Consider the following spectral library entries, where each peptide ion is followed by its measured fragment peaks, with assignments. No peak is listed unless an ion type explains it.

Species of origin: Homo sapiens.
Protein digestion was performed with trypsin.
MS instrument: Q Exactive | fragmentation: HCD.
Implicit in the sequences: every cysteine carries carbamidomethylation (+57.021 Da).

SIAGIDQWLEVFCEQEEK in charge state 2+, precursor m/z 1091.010
101.071,18 imm(Q)
120.081,33 imm(F)
129.102,16 y1-18
130.086,15 y1-17
147.112,27 y1
159.091,15 imm(W)
173.128,95 a2
201.123,77 b2
229.117,13 ID internal
242.149,26 IAG internal
244.092,41 DQ internal
258.144,30 y2-18
272.157,24 b3
276.155,13 y2
286.140,14 GID internal
301.188,13 a4
311.170,51 b4-18
329.181,90 b4
357.176,58 IDQ internal
405.197,16 y3
414.269,35 a5
418.136,12 CEQ internal
424.256,24 b5-18
430.169,16 DQW internal
442.265,17 b5
515.245,14 y4-18
516.233,21 y4-17
533.256,27 y4
543.254,14 IDQW internal
547.180,11 CEQE internal
662.298,34 y5
822.325,68 y6
853.424,17 b8-18
871.431,11 b8
969.393,100 y7
1068.462,62 y8
1197.507,74 y9
1310.588,73 y10
1496.663,42 y11
1739.763,18 y13
How sure: very high, 99%

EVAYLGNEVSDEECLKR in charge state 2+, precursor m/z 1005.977
102.055,9 a1
136.075,98 imm(Y)
175.119,36 y1
201.122,42 a2
207.112,25 AY-28 internal
211.107,16 b2-18
229.118,53 b2
235.107,33 AY internal
282.144,39 b3-18
300.155,100 b3
303.212,14 y2
334.174,8 VAY internal
348.189,8 AYL internal
435.222,23 a4
445.209,21 b4-18
463.218,35 b4
576.323,23 y4
774.866,16 y13^2
834.406,26 y6
856.412,23 y14^2
949.446,15 y7
1036.471,57 y8
1118.507,9 y9-17
1135.531,45 y9
1264.570,21 y10
1378.600,17 y11
1418.604,16 b13-17
1435.646,78 b13
1548.708,20 y13
How sure: very high, 99%

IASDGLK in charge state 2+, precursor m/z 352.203
129.103,35 y1-18
130.086,25 y1-17
147.113,58 y1
157.134,55 a2
185.129,24 b2
203.066,5 SD internal
260.088,29 SDG internal
260.197,8 y2
317.219,64 y3
331.124,25 ASDG internal
373.171,5 SDGL internal
432.246,7 y4
519.278,45 y5
572.304,7 y6-18
590.313,100 y6
How sure: very high, 99%

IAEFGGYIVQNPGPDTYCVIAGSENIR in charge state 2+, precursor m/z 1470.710
120.081,23 imm(F)
136.075,31 imm(Y)
175.118,39 y1
185.128,13 b2
262.118,7 FGG internal
271.175,7 y2-17
278.113,11 GGY internal
314.169,13 b3
391.196,30 GGYI internal
402.245,13 y3
425.178,11 FGGY internal
575.283,9 b6
618.319,11 y5
675.340,81 y6
710.345,39 a7
720.330,8 b7-18
738.345,75 b7
746.379,93 y7
823.432,10 a8
851.427,27 b8
859.462,47 y8
874.912,12 y16^2
950.506,11 b9
958.524,11 y9
1078.544,9 b10
1118.542,24 y10
1594.750,18 y14
1748.816,100 y16
1862.859,11 y17
How sure: very high, 99%